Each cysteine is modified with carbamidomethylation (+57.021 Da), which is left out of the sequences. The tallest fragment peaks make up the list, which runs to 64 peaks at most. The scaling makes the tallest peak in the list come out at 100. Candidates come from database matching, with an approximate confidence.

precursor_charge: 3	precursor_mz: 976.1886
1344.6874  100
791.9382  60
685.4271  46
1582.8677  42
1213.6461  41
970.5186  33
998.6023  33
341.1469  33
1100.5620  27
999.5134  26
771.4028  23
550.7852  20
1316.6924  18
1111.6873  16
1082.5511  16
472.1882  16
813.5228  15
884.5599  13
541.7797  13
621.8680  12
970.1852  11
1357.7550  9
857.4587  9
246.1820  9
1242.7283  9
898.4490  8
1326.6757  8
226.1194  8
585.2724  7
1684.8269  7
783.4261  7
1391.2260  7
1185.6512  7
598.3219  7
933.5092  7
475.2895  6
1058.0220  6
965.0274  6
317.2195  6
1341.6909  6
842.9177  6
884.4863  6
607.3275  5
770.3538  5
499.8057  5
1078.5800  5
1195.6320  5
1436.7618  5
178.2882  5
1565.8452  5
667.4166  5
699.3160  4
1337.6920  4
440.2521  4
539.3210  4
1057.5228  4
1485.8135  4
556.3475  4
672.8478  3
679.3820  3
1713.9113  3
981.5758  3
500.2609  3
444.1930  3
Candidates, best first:
1) ERLSLGDLDTLMPQDMINAKPISAAVK (confidence 99%)
Calculated monoisotopic mass: 2925.5304 Da
Cleavages seen: 17 of 26
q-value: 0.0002
Source protein: DNA-directed RNA polymerase subunit beta (rpoB, P0A8V4)
Organism: Escherichia coli
Precursor neutral mass: 2925.544 Da
Stretches of unproven order: E1-D7, P21-I22, S23-A24, V26-K27
Explained peaks:
1344.6874  100 (b12)
791.9382  60 (y15++)
685.4271  46 (y7)
1582.8677  42 (y15)
1213.6461  41 (b11)
970.5186  33 (p-NH3+++)
998.6023  33 (y10)
341.1469  33 (int. PQD)
1100.5620  27 (b10)
999.5134  26 (b9)
771.4028  23 (b7)
550.7852  20 (b10++)
1316.6924  18 (a12)
1111.6873  16 (y11)
1082.5511  16 (b10-H2O)
472.1882  16 (int. MPQD)
813.5228  15 (y8)
884.5599  13 (y9)
541.7797  13 (b10-H2O++)
621.8680  12 (y12++)
970.1852  11 (p-H2O+++)
1357.7550  9 (y13)
857.4587  9 (y16++)
246.1820  9 (y2)
1242.7283  9 (y12)
898.4490  8 (?)
1326.6757  8 (b12-H2O)
226.1194  8 (int. PQ)
585.2724  7 (int. PQDMI)
1684.8269  7 (b15)
783.4261  7 (y15-NH3++)
1391.2260  7 (?)
1185.6512  7 (a11)
598.3219  7 (b11-H2O++)
933.5092  7 (?)
475.2895  6 (y5)
1058.0220  6 (b19++ isotope)
965.0274  6 (?)
317.2195  6 (y3)
1341.6909  6 (?)
842.9177  6 (b15++)
884.4863  6 (b8)
607.3275  5 (b11++)
770.3538  5 (?)
499.8057  5 (y10++)
1078.5800  5 (y20++)
1195.6320  5 (b11-H2O)
1436.7618  5 (?)
178.2882  5 (?)
1565.8452  5 (y15-NH3)
667.4166  5 (y7-H2O)
699.3160  4 (int. PQDMIN)
1337.6920  4 (?)
440.2521  4 (int. PISAA)
539.3210  4 (int. PISAAV)
1057.5228  4 (b19++)
1485.8135  4 (y14)
556.3475  4 (y11++)
672.8478  3 (b12++)
679.3820  3 (y13++)
1713.9113  3 (y16)
981.5758  3 (y10-NH3)
500.2609  3 (b9++)
444.1930  3 (?)

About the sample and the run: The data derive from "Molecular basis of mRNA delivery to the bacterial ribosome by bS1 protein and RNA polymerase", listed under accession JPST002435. The sample was sourced from Escherichia coli. Recorded for this sample: fraction: peptide SEC fraction 6. The proteins underwent trypsin digestion. For these measurements the instrument was Orbitrap Fusion Lumos and fragmentation was done by HCD.